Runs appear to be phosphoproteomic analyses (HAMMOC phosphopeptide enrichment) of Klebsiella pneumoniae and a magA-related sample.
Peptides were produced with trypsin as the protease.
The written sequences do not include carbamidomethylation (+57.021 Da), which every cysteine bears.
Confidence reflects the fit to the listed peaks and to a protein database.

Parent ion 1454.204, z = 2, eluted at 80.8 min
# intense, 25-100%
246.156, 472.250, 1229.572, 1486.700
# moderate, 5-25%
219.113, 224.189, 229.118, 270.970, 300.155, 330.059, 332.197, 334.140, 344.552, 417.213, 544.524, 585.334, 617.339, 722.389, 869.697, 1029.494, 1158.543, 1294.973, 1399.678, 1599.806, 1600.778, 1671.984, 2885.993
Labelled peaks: {"219.113": "b2", "229.118": "int. LD", "246.156": "y2", "300.155": "int. LDA", "332.197": "b3", "472.250": "y4", "585.334": "y5", "722.389": "y6", "1029.494": "y8", "1158.543": "y9", "1229.572": "y10", "1399.678": "y12", "1486.700": "y13", "1599.806": "y14"}
Peptide call: FAILDAVNGDEYLSGLAECFHLPEAR
Chance of being right: 60%
Runners-up: FAIIDAVNGDEYLSGLAECFHLPEAR (prob. 30%)
The I/L forms fit the peaks equally well.